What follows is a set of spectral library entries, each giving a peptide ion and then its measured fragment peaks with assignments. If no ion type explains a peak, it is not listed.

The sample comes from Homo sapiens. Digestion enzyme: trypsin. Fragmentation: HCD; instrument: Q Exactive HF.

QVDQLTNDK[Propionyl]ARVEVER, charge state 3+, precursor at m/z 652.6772
175.119 23 y1
200.140 33 a2
210.124 7 b2-H2O
211.108 10 b2-NH3
228.134 7 b2
244.093 20 int(DQ)
325.150 9 b3-H2O
326.134 17 b3-NH3
343.161 15 b3
403.234 7 y3
429.743 4 y7²⁺
453.210 5 b4-H2O
454.194 13 b4-NH3
521.805 29 y8²⁺
579.316 10 y9²⁺
627.828 4 y10-NH3²⁺
636.340 31 y10²⁺
646.674 81 p-H2O³⁺
677.855 4 y11-H2O²⁺
678.356 6 y11-NH3²⁺
686.863 100 y11²⁺
734.399 5 y12-H2O²⁺
743.406 55 y12²⁺
798.923 25 y13-NH3²⁺
807.437 34 y13²⁺
855.937 5 y14-H2O²⁺
856.443 7 y14-NH3²⁺
864.949 93 y14²⁺
882.448 4 b15-H2O²⁺
914.483 10 y15²⁺
Estimated probability: 0.90

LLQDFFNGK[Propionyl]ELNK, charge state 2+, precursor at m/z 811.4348
120.082 60 imm(F)
129.103 45 y1-H2O
130.087 13 y1-NH3
147.114 17 y1
199.182 100 a2
227.176 44 b2
261.156 45 y2
355.238 15 b3
356.195 17 int(NGK[Propionyl])
357.180 20 int(LQD)
371.195 17 int(GK[Propionyl]E)
374.241 24 y3
391.164 27 int(QDF)
470.264 23 b4
503.283 36 y4
687.404 12 y5
689.345 29 y11-H2O²⁺
744.425 63 y6
841.440 14 y7-NH3
858.471 62 y7
1005.544 79 y8
1152.605 51 y9
1267.644 83 y10
1378.668 26 y11-NH3
1395.685 24 y11
Estimated probability: 0.90

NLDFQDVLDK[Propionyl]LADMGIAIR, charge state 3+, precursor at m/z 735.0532
157.134 6 int(LA-CO)
175.119 21 y1
185.129 4 int(LA)
200.139 33 a2
211.108 4 b2-NH3
228.134 22 b2
235.108 3 int(DF-CO)
244.093 4 int(QD)
263.102 2 int(DF)
271.176 3 y2-NH3
276.133 3 int(FQ)
288.203 7 y2
300.155 17 int(DK[Propionyl])
326.135 2 b3-NH3
342.214 4 y3-NH3
343.162 16 b3
359.240 20 y3
391.159 8 int(DFQ)
413.240 18 int(LDK[Propionyl])
472.326 9 y4
484.276 4 int(DK[Propionyl]LA)
490.229 8 b4
506.189 9 int(DFQD)
529.346 46 y5
618.288 6 b5
660.387 51 y6
716.295 3 b6-NH3
733.314 11 b6
775.413 61 y7
804.392 3 a7
814.374 4 b7-H2O
815.361 10 b7-NH3
828.444 4 y8-H2O
832.385 19 b7
846.451 100 y8
928.447 6 b8-NH3
945.469 11 b8
959.535 39 y9
1043.468 2 b9-NH3
1060.495 13 b9
1143.658 7 y10
1227.599 5 b10-NH3
1244.617 7 b10
1258.688 12 y11
1371.769 6 y12
Estimated probability: 0.90